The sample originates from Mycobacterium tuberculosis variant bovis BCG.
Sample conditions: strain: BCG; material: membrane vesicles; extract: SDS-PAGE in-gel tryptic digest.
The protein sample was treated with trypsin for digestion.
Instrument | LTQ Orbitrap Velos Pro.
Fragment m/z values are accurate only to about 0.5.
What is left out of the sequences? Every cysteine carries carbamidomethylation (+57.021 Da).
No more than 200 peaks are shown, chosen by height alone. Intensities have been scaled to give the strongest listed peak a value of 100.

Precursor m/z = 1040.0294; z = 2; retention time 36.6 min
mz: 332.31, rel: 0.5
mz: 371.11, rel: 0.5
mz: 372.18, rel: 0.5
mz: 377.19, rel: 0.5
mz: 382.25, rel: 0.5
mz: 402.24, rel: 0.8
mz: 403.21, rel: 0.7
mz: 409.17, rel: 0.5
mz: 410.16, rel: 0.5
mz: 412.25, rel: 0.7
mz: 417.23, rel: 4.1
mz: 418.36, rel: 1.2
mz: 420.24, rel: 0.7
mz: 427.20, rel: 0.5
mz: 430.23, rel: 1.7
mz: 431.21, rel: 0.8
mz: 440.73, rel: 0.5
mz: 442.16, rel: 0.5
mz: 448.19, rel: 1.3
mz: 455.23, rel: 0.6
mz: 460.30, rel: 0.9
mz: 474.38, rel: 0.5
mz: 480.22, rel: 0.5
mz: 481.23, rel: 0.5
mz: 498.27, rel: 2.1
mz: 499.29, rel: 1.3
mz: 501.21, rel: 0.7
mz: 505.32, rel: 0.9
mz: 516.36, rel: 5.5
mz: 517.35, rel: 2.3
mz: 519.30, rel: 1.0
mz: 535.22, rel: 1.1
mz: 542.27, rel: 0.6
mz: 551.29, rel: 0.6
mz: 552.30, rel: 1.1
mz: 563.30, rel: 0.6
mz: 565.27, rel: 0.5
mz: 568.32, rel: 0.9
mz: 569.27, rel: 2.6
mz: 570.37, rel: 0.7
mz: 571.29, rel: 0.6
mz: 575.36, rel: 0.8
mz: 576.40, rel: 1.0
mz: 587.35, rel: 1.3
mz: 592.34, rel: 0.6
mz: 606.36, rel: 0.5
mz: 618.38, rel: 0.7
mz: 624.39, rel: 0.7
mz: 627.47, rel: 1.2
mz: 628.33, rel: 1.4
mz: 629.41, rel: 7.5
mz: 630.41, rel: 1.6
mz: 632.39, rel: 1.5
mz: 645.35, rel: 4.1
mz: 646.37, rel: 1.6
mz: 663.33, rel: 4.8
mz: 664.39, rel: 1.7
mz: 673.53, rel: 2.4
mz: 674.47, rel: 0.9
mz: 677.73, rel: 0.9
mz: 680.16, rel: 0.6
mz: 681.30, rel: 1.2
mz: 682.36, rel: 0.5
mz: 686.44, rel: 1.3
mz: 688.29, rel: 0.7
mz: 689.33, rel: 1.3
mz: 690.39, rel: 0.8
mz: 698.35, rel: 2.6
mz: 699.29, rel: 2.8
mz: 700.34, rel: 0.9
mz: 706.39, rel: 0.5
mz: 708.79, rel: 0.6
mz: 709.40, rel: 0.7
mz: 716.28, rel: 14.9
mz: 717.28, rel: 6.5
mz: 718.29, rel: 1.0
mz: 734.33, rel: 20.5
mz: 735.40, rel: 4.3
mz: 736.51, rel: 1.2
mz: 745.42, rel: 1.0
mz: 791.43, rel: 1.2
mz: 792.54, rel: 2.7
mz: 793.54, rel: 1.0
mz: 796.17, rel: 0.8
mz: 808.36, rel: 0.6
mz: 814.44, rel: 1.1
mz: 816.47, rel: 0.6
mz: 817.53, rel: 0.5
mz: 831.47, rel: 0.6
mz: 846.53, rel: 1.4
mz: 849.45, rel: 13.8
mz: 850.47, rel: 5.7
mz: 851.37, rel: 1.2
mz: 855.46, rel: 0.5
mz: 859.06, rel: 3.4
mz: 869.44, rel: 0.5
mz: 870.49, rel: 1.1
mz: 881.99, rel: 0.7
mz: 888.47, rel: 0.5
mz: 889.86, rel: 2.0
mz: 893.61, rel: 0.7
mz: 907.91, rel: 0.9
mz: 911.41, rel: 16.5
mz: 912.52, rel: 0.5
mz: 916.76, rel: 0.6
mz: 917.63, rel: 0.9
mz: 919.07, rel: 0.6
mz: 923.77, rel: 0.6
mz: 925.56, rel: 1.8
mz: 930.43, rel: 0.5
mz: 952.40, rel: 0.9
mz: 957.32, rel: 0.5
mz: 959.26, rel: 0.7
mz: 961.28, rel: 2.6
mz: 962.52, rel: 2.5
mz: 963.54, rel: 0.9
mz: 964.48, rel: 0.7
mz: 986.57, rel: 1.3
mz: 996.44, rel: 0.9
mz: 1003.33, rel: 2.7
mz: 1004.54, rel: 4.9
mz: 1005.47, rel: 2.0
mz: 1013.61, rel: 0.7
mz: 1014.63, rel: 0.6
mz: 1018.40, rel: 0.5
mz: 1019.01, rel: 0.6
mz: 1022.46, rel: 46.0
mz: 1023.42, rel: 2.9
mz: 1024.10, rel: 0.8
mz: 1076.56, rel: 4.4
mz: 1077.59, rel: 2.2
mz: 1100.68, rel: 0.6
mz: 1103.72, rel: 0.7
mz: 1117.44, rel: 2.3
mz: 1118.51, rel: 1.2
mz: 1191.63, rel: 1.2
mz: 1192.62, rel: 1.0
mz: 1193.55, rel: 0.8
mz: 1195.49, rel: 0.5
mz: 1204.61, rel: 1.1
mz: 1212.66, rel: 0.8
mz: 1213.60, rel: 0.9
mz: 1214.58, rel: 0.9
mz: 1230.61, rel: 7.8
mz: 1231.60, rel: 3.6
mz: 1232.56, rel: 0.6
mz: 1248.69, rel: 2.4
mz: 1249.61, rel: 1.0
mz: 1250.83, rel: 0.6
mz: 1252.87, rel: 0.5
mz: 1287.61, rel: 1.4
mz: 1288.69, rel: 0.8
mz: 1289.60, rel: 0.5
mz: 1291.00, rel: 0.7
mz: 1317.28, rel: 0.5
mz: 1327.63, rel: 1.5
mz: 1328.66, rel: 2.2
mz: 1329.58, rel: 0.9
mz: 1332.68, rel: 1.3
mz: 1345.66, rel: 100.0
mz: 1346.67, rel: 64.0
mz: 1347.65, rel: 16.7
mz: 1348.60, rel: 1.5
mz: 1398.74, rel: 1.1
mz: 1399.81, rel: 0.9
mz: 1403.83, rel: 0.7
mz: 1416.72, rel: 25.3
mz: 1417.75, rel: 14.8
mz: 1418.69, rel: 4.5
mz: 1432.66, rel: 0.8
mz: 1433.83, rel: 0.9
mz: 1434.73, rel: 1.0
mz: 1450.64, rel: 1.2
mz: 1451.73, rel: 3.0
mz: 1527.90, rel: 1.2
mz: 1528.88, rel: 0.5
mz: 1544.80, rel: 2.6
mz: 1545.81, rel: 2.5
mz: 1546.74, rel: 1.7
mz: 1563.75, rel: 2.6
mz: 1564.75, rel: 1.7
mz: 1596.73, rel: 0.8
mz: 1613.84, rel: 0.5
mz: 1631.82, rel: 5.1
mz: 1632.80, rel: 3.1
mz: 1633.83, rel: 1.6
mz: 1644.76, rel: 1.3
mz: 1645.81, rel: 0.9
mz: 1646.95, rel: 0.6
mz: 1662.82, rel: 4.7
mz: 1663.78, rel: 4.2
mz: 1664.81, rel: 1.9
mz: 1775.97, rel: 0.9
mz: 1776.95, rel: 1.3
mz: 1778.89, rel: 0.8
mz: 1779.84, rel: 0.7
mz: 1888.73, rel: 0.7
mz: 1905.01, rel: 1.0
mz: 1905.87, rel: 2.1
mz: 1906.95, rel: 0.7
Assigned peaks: 417.23 [y3], 516.36 [y4], 629.41 [y5], 792.54 [y6], 849.45 [y7], 962.52 [y8], 1076.56 [y9], 1248.69 [y11], 1345.66 [y12], 673.53 [y12++], 1416.72 [y13], 1544.80 [y14], 1631.82 [y15], 889.86 [y16++], 663.33 [b7], 734.33 [b8], 1003.33 [b11], 1117.44 [b12], 1563.75 [b16], 1662.82 [b17], 498.27 [y4-H2O], 1328.66 [y12-NH3], 645.35 [b7-H2O], 716.28 [b8-H2O], 418.36 [y3 13C], 630.41 [y5 13C], 646.37 [b7-H2O 13C], 664.39 [b7 13C], 735.40 [b8 13C], 793.54 [y6 13C], 850.47 [y7 13C], 963.54 [y8 13C], 1077.59 [y9 13C], 1118.51 [b12 13C], 1249.61 [y11 13C], 1329.58 [y12-NH3 13C], 1346.67 [y12 13C], 1417.75 [y13 13C], 1564.75 [b16 13C], 1632.80 [y15 13C], 1663.78 [b17 13C]
Proposed sequence: SAAAFSQAPGDNIGYLVLER
Estimated confidence: very high, 99%
Alternatives: none
Modifications: none
Formula: C92H143N25O30
Calculated monoisotopic mass: 2078.0433 Da
Error: +0.5 ppm
Share of listed intensity explained: 58%
From protein: Uncharacterized protein ORF4 (ORF4, Q9XB10)
Measured neutral mass: 2078.044 Da